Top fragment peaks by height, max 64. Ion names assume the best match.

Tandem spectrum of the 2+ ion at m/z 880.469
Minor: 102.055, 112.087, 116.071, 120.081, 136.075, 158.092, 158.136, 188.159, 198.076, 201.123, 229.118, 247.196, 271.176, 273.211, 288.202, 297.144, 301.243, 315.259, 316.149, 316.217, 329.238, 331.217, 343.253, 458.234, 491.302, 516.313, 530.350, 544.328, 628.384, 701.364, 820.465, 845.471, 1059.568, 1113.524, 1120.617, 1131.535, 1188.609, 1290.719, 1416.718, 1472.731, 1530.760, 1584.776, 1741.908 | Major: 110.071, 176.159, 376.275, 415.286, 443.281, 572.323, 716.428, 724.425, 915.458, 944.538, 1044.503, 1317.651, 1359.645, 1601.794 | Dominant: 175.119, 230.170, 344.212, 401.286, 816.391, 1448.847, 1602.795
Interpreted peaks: immonium E at 102.06; immonium R-NH3 at 112.09; y1-NH3 at 158.09; y1 at 175.12; int(SL) at 201.12; int(VE) at 229.12; tag ion at 230.17; y2-NH3 at 271.18; y2 at 288.20; int(VES) at 316.15; a1 at 316.22; b1 at 344.21; y3 at 401.29; a2 at 415.29; b2 at 443.28; y4 at 516.31; a3 at 544.33; b3 at 572.32; b4 at 701.36; y6 at 716.43; b5 at 816.39; y7 at 845.47; b6 at 915.46; y8 at 944.54; b7 at 1044.50; y9 at 1059.57; b8-H2O at 1113.52; b8 at 1131.54; y10 at 1188.61; y11 at 1317.65; b10 at 1359.65; y12 at 1416.72; b11 at 1472.73
Leading candidate: (tmt)-NVEEDVESLDILR
How sure: 99%
Matched intensity: 67% | Bonds covered: 12 of 12 | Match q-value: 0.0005 | Observed mass: 1758.923 Da

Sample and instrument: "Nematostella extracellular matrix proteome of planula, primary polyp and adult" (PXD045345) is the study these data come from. Sampled organism(s): Nematostella vectensis. The study defines the extracellular matrix proteome (matrisome) of the sea anemone Nematostella vectensis and how it changes across life stages. Decellularized mesoglea from planula larvae (3 dpf), primary polyps (10 dpf) and adults was analysed in biological triplicates by TMT9plex quantitative proteomics with high pH fractionation. Recorded for this sample: material: decellularized mesoglea (extracellular matrix). Proteolysis: trypsin. Data were collected on Q Exactive.